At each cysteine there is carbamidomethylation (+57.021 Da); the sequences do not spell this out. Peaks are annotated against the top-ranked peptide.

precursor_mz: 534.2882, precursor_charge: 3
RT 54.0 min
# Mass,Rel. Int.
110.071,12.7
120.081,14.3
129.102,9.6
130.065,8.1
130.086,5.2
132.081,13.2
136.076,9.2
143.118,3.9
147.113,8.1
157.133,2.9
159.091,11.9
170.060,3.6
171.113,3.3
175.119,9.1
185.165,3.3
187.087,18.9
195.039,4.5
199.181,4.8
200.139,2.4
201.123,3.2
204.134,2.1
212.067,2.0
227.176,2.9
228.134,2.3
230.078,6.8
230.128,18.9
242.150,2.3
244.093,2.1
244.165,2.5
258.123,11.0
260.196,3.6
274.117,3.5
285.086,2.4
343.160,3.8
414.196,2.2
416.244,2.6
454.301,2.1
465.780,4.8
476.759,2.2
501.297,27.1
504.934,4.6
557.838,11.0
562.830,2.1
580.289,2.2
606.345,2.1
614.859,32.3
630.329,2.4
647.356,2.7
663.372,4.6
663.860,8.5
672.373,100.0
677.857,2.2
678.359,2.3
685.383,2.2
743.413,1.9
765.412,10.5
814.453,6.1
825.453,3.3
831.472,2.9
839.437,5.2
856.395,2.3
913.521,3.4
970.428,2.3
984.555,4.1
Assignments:
* 175.12 = y1 +R
* 647.36 = y5
* 831.47 = y7 +AL
* 416.24 = y7 2+
* 465.78 = y8 2+ +V
* 501.30 = y9 2+ +A
* 557.84 = y10 2+ +I
* 614.86 = y11 2+ +N
* 672.37 = y12 2+ +D
* 765.41 = y13 2+ +W
* 258.12 = b2 +AW
* 630.33 = y5-NH3
* 743.41 = y6-NH3
* 814.45 = y7-NH3
* 913.52 = y8-NH3
* 984.56 = y9-NH3
* 606.35 = y11-NH3 2+
* 663.37 = y12-H2O 2+
* 663.86 = y12-NH3 2+
* 230.13 = a2
* 143.12 = internal AV-CO
* 171.11 = internal AV
* 200.14 = internal NI-CO
* 228.13 = internal NI
* 230.08 = internal DN
* 242.15 = internal AVA
* 343.16 = internal DNI
* 414.20 = internal DNIA
* 159.09 = imm. W
ID: AWDNIAVALTTNRR
Confidence in the match: confident, 99%
Calculated mass: 1599.8481 Da | Mass error: -3.3 ppm | Intensity explained: 63% | Bond coverage: 9 of 13 | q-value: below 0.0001 | Source protein: Alsin (Als2, Q920R0) | Residues: 1311-1324 | Protein's organism: Mus musculus | Order not shown by the fragments: A8-L9, T10-R13

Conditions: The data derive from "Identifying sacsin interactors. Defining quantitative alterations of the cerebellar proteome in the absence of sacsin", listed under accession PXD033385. The study covers Homo sapiens and Mus musculus. Conditions of this sample: strain: C57BL/6; material: cerebellum; genotype: wild type; extract: whole tissue lysate (8 M urea); method: Orbitrap Exploris 480. Cleavage enzyme: trypsin. The peptide ions were fragmented by HCD.